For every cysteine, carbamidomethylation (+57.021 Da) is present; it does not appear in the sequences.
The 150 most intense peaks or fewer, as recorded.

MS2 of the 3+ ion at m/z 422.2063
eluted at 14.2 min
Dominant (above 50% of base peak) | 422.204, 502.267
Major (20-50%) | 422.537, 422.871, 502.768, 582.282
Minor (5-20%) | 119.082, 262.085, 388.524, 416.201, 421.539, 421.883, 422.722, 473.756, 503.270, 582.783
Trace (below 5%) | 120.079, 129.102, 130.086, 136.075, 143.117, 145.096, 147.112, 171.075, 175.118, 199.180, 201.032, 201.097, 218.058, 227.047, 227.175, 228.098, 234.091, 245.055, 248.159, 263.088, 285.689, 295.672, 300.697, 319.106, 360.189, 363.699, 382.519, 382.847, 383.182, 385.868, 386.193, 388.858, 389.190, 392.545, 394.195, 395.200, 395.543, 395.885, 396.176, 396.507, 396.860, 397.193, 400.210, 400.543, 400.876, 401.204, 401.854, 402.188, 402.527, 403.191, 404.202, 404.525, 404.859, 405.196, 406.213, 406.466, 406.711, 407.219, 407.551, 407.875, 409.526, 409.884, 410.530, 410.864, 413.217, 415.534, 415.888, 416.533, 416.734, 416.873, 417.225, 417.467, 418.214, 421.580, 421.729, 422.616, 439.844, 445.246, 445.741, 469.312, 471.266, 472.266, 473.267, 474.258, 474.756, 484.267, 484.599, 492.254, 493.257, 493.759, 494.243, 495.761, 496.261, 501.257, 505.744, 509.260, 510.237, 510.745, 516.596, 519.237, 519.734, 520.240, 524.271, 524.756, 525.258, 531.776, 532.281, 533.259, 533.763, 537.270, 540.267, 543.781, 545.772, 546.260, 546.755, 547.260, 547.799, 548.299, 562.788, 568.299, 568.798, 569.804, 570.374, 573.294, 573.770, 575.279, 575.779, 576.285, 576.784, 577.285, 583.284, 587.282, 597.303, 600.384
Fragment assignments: 175.118: y1, 295.672: y5(2+), 360.189: y6(2+), 416.734: y7(2+), 445.246: y8(2+), 473.756: y9(2+), 502.267: y10(2+), 582.282: y11(2+), 388.524: y11(3+), 262.085: b2, 319.106: b3, 573.770: y11-NH3(2+), 234.091: a2, 416.201: precursor-H2O(3+), 422.204: precursor(3+), 218.058: CG internal, 401.204: IESA internal, 263.088: b2 isotope, 388.858: y11(3+) isotope, 389.190: y11(3+) 2nd isotope, 416.533: precursor-H2O(3+) isotope, 422.537: precursor(3+) isotope, 422.871: precursor(3+) 2nd isotope, 474.258: y9(2+) isotope, 474.756: y9(2+) 2nd isotope, 502.768: y10(2+) isotope, 503.270: y10(2+) 2nd isotope, 582.783: y11(2+) isotope, 583.284: y11(2+) 2nd isotope
Assignment: TCGGGIESATRR - 99%
PTMs: only the fixed ones
Calculated monoisotopic mass: 1263.5990 Da
Measured neutral mass: 1263.597 Da
Order not fixed by the main ion series: S8-R11

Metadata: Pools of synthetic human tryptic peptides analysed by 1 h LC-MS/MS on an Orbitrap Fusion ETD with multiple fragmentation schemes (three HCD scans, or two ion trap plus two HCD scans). The sample: run type: standard. Fragmentation technique: HCD. These are synthetic peptides, not a digest.